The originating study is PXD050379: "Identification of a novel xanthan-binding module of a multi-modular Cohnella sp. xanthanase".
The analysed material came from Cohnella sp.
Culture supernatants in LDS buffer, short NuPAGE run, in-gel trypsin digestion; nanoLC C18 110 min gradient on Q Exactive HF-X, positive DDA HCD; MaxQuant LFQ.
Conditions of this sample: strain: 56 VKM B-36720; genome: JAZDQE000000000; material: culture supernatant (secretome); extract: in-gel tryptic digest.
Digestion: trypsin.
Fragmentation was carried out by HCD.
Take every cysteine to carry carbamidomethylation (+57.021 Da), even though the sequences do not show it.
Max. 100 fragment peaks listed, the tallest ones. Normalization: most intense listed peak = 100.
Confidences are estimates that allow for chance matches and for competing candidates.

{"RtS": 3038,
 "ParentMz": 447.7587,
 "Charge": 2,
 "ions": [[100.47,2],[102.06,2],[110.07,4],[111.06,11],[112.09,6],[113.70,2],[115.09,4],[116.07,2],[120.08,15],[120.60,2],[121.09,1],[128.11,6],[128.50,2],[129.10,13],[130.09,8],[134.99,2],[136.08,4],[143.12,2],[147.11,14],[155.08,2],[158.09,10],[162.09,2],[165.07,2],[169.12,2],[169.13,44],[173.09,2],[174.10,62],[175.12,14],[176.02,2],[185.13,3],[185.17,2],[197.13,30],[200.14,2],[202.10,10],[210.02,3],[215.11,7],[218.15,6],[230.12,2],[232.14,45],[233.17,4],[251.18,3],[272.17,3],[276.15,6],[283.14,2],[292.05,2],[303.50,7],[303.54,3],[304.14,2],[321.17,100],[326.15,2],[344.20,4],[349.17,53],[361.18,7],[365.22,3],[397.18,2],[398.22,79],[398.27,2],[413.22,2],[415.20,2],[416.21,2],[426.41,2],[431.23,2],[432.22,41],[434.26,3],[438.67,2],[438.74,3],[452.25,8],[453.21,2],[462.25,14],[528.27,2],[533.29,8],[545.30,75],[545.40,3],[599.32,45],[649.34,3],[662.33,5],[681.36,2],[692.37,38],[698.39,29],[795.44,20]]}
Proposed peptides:
1. VPVFSFAK - 99%
PTMs: none; Calculated mass: 893.5011 Da; Intensity explained: 35%; Backbone bonds with an ion: 7 of 7; Order not shown by the fragments: none
Matched peaks: y7^2 (398.22), y5 (599.32), a2 (169.13), b2 (197.13), y6 (698.39), y7 (795.44), imm(F) (120.08), y1 (147.11), y1-18 (129.10), y4 (452.25), y1-17 (130.09), y2 (218.15), int(PVF) (344.20), y3 (365.22), int(PVFS) (431.23), int(FSFA) (453.21), y6-17 (681.36), y2-18 (200.14), imm(F) isotope (121.09)